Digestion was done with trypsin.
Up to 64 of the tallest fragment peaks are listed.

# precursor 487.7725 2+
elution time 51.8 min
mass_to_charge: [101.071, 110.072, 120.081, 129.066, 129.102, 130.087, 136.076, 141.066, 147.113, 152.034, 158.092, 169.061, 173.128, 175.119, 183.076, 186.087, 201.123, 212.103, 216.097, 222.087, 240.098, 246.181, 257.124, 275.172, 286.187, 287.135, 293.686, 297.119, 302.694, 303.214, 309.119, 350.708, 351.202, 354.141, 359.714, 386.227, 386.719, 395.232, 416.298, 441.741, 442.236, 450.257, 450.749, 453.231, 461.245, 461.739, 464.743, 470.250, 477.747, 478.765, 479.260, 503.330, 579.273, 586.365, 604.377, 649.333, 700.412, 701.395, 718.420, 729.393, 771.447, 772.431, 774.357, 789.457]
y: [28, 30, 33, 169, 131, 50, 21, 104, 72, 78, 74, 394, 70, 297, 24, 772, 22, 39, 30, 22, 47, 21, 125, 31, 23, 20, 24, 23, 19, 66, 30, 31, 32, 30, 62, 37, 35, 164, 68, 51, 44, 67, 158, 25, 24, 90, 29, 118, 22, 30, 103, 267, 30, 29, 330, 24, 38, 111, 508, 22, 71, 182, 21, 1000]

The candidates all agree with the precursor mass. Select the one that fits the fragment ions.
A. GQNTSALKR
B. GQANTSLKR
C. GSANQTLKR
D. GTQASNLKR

It is B, GQANTSLKR. b and y ions matched in the spectrum: 6 for A, 12 for B, 4 for C and 4 for D.

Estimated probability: 99%
Ions assigned: 101.071 [imm(Q)]; 158.092 [a2]; 169.061 [b2-NH3]; 173.128 [internal SL-CO]; 175.119 [y1]; 186.087 [b2]; 201.123 [internal SL]; 216.097 [internal NT]; 240.098 [b3-NH3]; 257.124 [b3]; 286.187 [y2-NH3]; 287.135 [internal ANT]; 293.686 [y5-H2O++]; 302.694 [y5++]; 303.214 [y2]; 350.708 [y6-H2O++]; 351.202 [y6-NH3++]; 354.141 [b4-NH3]; 359.714 [y6++]; 386.227 [y7-H2O++]; 386.719 [y7-NH3++]; 395.232 [y7++]; 416.298 [y3]; 450.257 [y8-H2O++]; 450.749 [y8-NH3++]; 478.765 [p-H2O++]; 479.260 [p-NH3++]; 503.330 [y4]; 586.365 [y5-H2O]; 604.377 [y5]; 700.412 [y6-H2O]; 701.395 [y6-NH3]; 718.420 [y6]; 771.447 [y7-H2O]; 772.431 [y7-NH3]; 789.457 [y7]